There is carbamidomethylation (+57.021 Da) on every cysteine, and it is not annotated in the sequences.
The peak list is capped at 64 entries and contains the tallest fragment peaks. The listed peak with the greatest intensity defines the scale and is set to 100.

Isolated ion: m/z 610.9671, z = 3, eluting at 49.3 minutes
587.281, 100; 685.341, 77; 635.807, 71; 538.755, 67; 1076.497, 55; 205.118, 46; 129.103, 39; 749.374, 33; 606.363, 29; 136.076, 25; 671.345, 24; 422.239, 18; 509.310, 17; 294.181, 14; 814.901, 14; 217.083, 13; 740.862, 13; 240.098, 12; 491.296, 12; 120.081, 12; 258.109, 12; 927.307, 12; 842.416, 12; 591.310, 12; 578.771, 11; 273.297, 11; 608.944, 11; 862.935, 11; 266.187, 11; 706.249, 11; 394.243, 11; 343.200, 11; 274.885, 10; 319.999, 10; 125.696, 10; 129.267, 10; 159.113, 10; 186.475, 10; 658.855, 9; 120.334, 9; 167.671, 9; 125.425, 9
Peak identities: y2 +SV = 205.118, b9 = 1076.497, b9^2 = 538.755, b10^2 +P = 587.281, b11^2 +P = 635.807, b12^2 +V = 685.341, b13^2 +Q = 749.374, b10-NH3^2 = 578.771, b13-NH3^2 = 740.862, int. SE = 217.083, int. QE-H2O = 240.098, int. QE = 258.109, int. PPV = 294.181, int. PPVQ = 422.239, imm Y = 136.076
Peptide: KSERPEGYEPPVQESV, probability 0.90
Modifications: none | Theoretical neutral mass: 1829.8796 Da | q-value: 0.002 | Protein match: Small ribosomal subunit protein eS1 (LOC113498677, A0A7E5W2S7) | Position in protein: 249-264 | Organism: Trichoplusia ni | Peptide ends: one end was not made by the enzyme | Order not shown by the fragments: K1-E9, S15-V16

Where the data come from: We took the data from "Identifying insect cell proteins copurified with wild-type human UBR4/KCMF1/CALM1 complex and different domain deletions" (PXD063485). Species of origin: Trichoplusia ni. Sample conditions: strain: High Five cells; material: purified recombinant human UBR4/KCMF1/CALM1 complex with copurified insect proteins; extract: HisTrap affinity and size-exclusion purification. Proteolytic enzyme: Asp-N. The measurements used Orbitrap Exploris 480 as the mass spectrometer and HCD for fragmentation.